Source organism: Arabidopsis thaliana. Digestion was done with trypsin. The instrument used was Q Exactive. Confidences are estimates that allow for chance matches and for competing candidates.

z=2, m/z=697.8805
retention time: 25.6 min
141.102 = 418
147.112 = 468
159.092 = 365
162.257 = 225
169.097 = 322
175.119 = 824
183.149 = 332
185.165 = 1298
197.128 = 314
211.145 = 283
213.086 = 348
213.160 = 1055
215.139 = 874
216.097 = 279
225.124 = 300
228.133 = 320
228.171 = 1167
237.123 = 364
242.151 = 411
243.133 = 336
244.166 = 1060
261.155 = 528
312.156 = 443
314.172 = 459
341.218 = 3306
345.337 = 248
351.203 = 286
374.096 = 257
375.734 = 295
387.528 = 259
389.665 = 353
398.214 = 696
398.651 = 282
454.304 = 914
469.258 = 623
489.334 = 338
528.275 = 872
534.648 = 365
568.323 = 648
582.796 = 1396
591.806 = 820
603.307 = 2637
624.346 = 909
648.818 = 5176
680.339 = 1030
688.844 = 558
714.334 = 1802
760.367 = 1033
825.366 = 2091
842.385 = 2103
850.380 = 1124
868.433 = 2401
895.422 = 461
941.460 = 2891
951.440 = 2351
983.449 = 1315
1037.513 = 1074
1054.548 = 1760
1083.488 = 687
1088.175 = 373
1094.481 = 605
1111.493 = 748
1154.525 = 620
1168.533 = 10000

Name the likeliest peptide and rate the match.
LVQLVQGMQHNK 0.99

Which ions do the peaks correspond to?
147.112 y1, 185.165 a2, 213.160 b2, 261.155 y2, 341.218 b3, 398.214 y3, 454.304 b4, 591.806 y10 2+, 714.334 y6, 825.366 y7-NH3, 842.385 y7, 941.460 y8, 1037.513 y9-NH3, 1054.548 y9
Probable co-eluting peptide: VKGQDGNEVFFR, charge 2, m/z 698.35; its peaks: 175.119 y1, 228.171 b2, 469.258 y3, 528.275 b5, 568.323 y4, 868.433 y7, 1168.533 y10